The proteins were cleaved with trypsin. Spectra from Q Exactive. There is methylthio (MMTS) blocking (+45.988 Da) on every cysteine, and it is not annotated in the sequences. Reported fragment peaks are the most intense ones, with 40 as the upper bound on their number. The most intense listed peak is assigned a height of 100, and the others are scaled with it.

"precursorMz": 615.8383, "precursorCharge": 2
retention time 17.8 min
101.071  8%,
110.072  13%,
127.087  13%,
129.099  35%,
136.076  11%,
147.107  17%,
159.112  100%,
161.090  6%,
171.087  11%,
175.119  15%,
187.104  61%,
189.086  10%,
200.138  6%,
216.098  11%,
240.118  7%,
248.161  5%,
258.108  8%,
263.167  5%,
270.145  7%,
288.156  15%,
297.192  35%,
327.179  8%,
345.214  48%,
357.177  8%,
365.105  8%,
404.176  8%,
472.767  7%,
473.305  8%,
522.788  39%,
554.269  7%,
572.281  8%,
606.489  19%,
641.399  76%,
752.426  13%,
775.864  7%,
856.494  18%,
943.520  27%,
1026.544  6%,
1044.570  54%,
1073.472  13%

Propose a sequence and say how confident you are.
1. SVTSSQPAKPTK (almost certain)

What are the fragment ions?
248.161 [y2], 345.214 [y3], 473.305 [y4], 641.399 [y6], 856.494 [y8], 943.520 [y9], 1044.570 [y10], 522.788 [y10++], 288.156 [b3], 752.426 [y7-NH3], 270.145 [b3-H2O], 357.177 [b4-H2O], 159.112 [a2], 189.086 [internal TS], 200.138 [internal AK], 216.098 [internal SQ], 297.192 [internal PAK], 404.176 [internal TSSQ], 101.071 [Q immonium]

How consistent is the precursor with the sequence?
Referenced to the computed m/z of 615.8381, the error is +0.4 ppm.

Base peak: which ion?
That peak, m/z 159.112, is a2: the first 2 residues (SV), charge 1+, minus CO.

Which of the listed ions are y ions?
y2, y3, y4, y6, y8, y9 and y10.